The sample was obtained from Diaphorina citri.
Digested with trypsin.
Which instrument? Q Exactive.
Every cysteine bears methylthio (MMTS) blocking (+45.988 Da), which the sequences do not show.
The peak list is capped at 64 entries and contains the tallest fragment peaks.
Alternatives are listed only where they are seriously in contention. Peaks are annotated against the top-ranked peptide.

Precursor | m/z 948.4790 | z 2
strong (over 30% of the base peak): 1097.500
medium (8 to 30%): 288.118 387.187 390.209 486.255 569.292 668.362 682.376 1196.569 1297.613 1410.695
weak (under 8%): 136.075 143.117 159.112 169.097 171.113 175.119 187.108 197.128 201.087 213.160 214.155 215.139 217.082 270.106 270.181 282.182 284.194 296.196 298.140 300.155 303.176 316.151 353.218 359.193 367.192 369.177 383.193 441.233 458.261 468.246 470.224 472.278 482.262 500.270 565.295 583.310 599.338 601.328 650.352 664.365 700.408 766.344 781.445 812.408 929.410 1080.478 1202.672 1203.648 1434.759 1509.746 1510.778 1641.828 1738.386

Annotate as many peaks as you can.
175.12 (y1); 303.18 (y2); 390.21 (y3); 766.34 (y6); 929.41 (y7); 1097.50 (y9); 1196.57 (y10); 1297.61 (y11); 1410.70 (y12); 187.11 (b2); 316.15 (b3); 387.19 (b4); 486.26 (b5); 599.34 (b6); 1080.48 (y9-NH3); 169.10 (b2-H2O); 298.14 (b3-H2O); 369.18 (b4-H2O); 468.25 (b5-H2O); 682.38 (b7-H2O); 781.45 (b8-H2O); 159.11 (a2); 359.19 (a4); 458.26 (a5); 143.12 (int(AV-CO)); 171.11 (int(AV)); 197.13 (int(VP)); 201.09 (int(EA)); 213.16 (int(VI)); 215.14 (int(IT)); 217.08 (int(SE)); 270.11 (int(SEA-H2O)); 284.19 (int(AVI)); 288.12 (int(SEA)); 300.16 (int(EAV)); 136.08 (immonium Y)

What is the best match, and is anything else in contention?
1. VSEAVITVPAYFNDSQR: almost certain, 99%

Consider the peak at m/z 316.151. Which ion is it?
It is b3 at m/z 316.151: the first 3 residues (VSE), charge 1+.

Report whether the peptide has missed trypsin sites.
Missed cleavages: none.

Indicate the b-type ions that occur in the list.
b2, b3, b4, b5 and b6.

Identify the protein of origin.
Heat shock 70 kDa protein cognate 2-like (LOC103506759, A0A1S4E8V6), residues 84 to 100; number of other genes with the same peptide: 1.